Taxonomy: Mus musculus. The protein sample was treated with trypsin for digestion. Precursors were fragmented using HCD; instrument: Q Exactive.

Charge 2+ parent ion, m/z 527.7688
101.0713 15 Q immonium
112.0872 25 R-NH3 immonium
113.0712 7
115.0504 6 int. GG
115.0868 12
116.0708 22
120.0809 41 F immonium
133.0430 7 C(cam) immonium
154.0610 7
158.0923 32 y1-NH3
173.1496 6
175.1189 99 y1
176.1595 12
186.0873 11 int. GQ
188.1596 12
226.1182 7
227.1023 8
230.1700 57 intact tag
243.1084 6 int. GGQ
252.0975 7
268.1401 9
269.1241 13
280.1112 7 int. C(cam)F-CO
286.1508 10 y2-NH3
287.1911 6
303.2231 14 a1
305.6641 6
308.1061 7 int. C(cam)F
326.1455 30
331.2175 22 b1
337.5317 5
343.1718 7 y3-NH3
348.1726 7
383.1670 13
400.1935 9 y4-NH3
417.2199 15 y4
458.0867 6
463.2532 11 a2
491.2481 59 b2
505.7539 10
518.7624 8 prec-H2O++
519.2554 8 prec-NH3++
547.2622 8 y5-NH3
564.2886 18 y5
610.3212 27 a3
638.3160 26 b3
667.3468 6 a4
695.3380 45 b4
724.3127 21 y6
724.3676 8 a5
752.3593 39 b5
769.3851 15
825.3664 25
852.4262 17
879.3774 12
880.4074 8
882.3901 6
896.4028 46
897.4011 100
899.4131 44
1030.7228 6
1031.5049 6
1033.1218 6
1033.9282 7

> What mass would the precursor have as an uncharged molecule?
A neutral mass of 1053.523 Da follows from (m/z − 1.00728) × 2.

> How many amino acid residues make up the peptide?
Its length is 7 residues.

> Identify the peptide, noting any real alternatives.
(tmt)-TC(cam)FGGQR
Probability correct: 0.99
Next best: none close

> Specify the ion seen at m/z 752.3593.
The signal at m/z 752.3593 is annotated b5: the first 5 residues (TCFGG), charge 1+.

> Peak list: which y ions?
y1, y4, y5 and y6.